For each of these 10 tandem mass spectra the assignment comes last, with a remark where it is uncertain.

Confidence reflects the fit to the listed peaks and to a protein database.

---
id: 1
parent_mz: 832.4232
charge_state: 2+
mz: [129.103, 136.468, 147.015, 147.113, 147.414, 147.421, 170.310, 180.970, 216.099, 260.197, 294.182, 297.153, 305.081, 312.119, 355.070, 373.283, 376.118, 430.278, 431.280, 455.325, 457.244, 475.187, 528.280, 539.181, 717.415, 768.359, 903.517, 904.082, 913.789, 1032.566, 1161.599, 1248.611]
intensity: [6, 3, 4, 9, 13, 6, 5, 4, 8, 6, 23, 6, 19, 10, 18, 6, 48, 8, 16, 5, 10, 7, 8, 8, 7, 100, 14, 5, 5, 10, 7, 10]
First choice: LSNTSEESDTQVIIK
Certainty: secure, 99%
Calculated monoisotopic mass: 1662.8312 Da
Precursor mass error: +0.4 ppm
Backbone bonds with an ion: 7 of 14
Observed mass: 1662.832 Da
Annotated peaks: y8 at 903.52 | y11 at 1248.61 | y9 at 1032.57 | y1 at 147.11 | y10 at 1161.60 | b3-H2O at 297.15 | y1-H2O at 129.10 | y3 at 373.28 | y2 at 260.20 | y4-NH3 at 455.33

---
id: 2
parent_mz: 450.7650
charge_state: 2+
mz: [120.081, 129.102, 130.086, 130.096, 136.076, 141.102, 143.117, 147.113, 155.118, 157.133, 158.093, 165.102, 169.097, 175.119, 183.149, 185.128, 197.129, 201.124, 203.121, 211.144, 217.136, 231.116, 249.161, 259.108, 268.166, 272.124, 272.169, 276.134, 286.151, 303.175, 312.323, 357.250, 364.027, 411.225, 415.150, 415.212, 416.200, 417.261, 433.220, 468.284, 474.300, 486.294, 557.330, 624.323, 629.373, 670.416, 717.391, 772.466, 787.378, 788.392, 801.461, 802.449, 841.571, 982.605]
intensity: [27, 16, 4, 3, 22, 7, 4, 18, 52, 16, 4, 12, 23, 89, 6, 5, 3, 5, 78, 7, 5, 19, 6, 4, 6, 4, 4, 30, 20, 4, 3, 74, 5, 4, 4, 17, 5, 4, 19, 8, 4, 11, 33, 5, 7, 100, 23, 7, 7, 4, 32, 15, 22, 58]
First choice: VMLAEPLK
Certainty: secure, 98%
Calculated monoisotopic mass: 899.5150 Da
Precursor mass error: +0.5 ppm
Backbone bonds with an ion: 6 of 7
Observed mass: 899.515 Da
Annotated peaks: y6 at 670.42 | a2 at 203.12 | y3 at 357.25 | y5 at 557.33 | y7 at 801.46 | b2 at 231.12 | y1 at 147.11 | y1-H2O at 129.10 | y4 at 486.29 | y4-H2O at 468.28 | y1-NH3 at 130.09 | int LAEP at 411.23

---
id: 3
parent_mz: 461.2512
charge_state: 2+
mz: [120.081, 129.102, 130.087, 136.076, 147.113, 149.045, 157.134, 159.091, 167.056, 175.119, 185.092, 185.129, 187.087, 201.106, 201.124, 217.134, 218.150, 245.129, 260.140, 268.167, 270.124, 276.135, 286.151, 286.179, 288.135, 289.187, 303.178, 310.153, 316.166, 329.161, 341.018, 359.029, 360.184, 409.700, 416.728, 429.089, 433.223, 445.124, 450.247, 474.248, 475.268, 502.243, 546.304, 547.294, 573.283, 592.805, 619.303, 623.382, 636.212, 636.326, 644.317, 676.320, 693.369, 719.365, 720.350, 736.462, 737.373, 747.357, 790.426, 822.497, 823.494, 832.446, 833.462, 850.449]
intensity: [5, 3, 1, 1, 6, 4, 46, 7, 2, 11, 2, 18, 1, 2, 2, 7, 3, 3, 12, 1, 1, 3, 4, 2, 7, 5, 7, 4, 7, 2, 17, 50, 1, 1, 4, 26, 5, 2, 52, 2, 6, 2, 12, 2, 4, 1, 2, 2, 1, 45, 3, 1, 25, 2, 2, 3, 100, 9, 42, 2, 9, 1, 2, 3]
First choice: ALTWFQR
Certainty: secure, 98%
Calculated monoisotopic mass: 920.4868 Da
Precursor mass error: +1.1 ppm
Backbone bonds with an ion: 5 of 6
Observed mass: 920.488 Da
Annotated peaks: y5 at 737.37 | y3 at 450.25 | a2 at 157.13 | y4 at 636.33 | b2 at 185.13 | int TW-CO at 260.14 | y1 at 175.12 | int TW at 288.14 | immonium W at 159.09 | y2 at 303.18 | y3-NH3 at 433.22 | immonium F at 120.08 | y4-NH3^2 at 310.15 | y6-H2O^2 at 416.73 | y2-NH3 at 286.15 | int FQ at 276.14 | b3 at 286.18 | y5-H2O at 719.37 | y5-NH3 at 720.35 | y4-NH3 at 619.30 | y6-H2O at 832.45 | b3-H2O at 268.17 | int TW-H2O at 270.12 | y5-H2O^2 at 360.18

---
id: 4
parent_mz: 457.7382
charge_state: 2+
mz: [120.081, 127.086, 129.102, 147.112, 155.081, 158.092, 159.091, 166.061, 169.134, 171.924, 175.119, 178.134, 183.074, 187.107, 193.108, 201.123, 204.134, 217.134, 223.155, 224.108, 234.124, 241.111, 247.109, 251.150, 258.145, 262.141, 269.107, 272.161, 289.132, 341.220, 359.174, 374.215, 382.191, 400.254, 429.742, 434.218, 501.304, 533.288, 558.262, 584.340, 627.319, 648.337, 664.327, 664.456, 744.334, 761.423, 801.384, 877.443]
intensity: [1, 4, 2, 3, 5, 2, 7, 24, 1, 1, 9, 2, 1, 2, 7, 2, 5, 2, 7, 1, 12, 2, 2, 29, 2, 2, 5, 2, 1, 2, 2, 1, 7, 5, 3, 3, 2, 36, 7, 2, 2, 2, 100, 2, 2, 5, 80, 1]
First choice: IHMVQMR
Certainty: probable, 90%
Calculated monoisotopic mass: 913.4626 Da
Precursor mass error: -0.8 ppm
Backbone bonds with an ion: 5 of 6
Observed mass: 913.462 Da
Annotated peaks: y5 at 664.33 | y6 at 801.38 | y4 at 533.29 | b2 at 251.15 | y1 at 175.12 | a2 at 223.16 | b3 at 382.19 | int HM at 269.11 | y3 at 434.22 | y1-NH3 at 158.09 | int HM-CO at 241.11 | int MVQ at 359.17 | y2-NH3 at 289.13

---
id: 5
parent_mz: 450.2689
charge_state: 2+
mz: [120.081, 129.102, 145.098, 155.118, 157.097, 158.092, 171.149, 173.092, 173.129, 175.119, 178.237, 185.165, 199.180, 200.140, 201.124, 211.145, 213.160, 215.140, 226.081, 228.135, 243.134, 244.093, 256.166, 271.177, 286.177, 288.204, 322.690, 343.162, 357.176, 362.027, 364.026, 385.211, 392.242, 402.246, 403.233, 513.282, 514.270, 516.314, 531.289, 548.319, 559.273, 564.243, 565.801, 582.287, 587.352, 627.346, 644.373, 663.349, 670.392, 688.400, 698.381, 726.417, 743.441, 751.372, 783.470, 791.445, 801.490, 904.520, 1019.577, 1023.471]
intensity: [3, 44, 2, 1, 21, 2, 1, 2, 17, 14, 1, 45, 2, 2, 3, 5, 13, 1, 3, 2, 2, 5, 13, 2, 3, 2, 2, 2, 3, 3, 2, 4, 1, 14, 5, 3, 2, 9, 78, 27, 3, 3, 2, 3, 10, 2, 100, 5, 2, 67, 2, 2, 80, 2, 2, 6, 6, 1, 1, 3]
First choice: GVVIENLR
Certainty: probable, 95%
Calculated monoisotopic mass: 898.5236 Da
Precursor mass error: -0.4 ppm
Backbone bonds with an ion: 6 of 7
Observed mass: 898.523 Da
Annotated peaks: y5 at 644.37 | y6 at 743.44 | y4 at 531.29 | int VI-CO at 185.17 | a2 at 129.10 | b2 at 157.10 | y1 at 175.12 | y3 at 402.25 | int VI at 213.16 | b3 at 256.17 | int EN at 244.09 | y4-H2O at 513.28 | int EN-H2O at 226.08 | int IEN at 357.18 | y2-NH3 at 271.18 | y5-NH3 at 627.35 | y5^2 at 322.69 | int NL-CO at 200.14 | int IE at 243.13 | int NL at 228.14 | y2 at 288.20 | y6-NH3 at 726.42 | y1-NH3 at 158.09 | int IE-CO at 215.14

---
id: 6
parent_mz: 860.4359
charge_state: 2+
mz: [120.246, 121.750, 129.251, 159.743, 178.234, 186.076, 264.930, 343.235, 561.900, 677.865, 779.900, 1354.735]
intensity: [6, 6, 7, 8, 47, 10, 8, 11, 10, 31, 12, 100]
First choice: no peptide assigned
Observed mass: 1718.857 Da

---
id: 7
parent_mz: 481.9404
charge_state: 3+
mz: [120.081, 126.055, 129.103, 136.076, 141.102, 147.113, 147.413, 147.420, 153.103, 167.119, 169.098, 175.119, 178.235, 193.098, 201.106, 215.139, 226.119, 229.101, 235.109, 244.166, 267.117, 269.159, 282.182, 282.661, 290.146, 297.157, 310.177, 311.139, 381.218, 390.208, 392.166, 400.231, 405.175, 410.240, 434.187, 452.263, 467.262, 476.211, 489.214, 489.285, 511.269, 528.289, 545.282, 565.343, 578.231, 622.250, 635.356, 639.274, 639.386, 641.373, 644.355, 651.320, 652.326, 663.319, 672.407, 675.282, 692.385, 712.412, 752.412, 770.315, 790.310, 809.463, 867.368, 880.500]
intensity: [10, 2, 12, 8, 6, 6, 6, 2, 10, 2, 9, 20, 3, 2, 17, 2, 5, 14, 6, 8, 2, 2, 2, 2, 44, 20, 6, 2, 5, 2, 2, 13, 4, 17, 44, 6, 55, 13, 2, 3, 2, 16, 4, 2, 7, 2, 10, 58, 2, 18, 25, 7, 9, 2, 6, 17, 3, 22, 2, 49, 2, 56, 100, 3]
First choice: no reliable match
Observed mass: 1442.799 Da

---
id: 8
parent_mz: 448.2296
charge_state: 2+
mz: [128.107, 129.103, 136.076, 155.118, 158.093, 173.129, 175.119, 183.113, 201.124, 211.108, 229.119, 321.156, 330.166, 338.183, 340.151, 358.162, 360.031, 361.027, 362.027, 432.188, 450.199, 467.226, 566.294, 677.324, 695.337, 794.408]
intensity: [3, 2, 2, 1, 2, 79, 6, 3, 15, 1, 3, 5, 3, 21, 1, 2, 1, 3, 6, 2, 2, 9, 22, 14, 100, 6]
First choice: TVEVEYR
Certainty: probable, 95%
Calculated monoisotopic mass: 894.4447 Da
Precursor mass error: -0.1 ppm
Backbone bonds with an ion: 6 of 6
Observed mass: 894.445 Da
Annotated peaks: y5 at 695.34 | a2 at 173.13 | y4 at 566.29 | y2 at 338.18 | b2 at 201.12 | y5-H2O at 677.32 | y3 at 467.23 | y1 at 175.12 | y6 at 794.41 | y2-NH3 at 321.16 | int VE at 229.12 | b2-H2O at 183.11 | b3 at 330.17 | y1-NH3 at 158.09 | immonium Y at 136.08 | int EVE at 358.16 | y3-NH3 at 450.20 | int VE-H2O at 211.11 | int EVE-H2O at 340.15

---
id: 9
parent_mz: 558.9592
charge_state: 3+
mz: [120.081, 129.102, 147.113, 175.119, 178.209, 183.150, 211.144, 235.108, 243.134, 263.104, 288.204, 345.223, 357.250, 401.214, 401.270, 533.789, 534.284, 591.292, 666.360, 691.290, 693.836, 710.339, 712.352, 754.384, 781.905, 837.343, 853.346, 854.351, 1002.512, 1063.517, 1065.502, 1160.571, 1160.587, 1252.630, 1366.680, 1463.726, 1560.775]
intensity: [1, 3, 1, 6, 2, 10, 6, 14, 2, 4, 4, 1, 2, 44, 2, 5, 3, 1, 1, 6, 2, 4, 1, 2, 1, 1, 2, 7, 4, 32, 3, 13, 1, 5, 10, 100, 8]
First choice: no peptide assigned
Observed mass: 1673.856 Da

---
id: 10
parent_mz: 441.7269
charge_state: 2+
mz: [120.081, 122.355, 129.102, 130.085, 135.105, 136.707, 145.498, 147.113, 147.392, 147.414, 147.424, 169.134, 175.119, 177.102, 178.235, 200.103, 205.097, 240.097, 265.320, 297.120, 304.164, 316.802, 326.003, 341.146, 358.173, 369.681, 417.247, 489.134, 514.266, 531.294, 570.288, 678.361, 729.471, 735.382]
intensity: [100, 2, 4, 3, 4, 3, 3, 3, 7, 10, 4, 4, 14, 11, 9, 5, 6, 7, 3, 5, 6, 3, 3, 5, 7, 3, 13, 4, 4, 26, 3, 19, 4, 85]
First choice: FGFNLER
Certainty: secure, 98%
Calculated monoisotopic mass: 881.4396 Da
Precursor mass error: -0.3 ppm
Backbone bonds with an ion: 6 of 6
Observed mass: 881.439 Da
Annotated peaks: immonium F at 120.08 | y6 at 735.38 | y4 at 531.29 | y5 at 678.36 | y1 at 175.12 | y3 at 417.25 | a2 at 177.10 | b2 at 205.10 | y2 at 304.16 | y4-NH3 at 514.27

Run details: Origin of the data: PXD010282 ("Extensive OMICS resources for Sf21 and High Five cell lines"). Organisms in this study: Spodoptera frugiperda and Trichoplusia ni. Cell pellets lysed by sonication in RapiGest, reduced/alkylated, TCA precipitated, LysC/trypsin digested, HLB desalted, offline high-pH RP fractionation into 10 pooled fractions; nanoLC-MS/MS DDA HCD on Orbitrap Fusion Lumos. Digestion: trypsin. Fragment peaks have been charge-reduced to 1+ wherever their charge could be determined.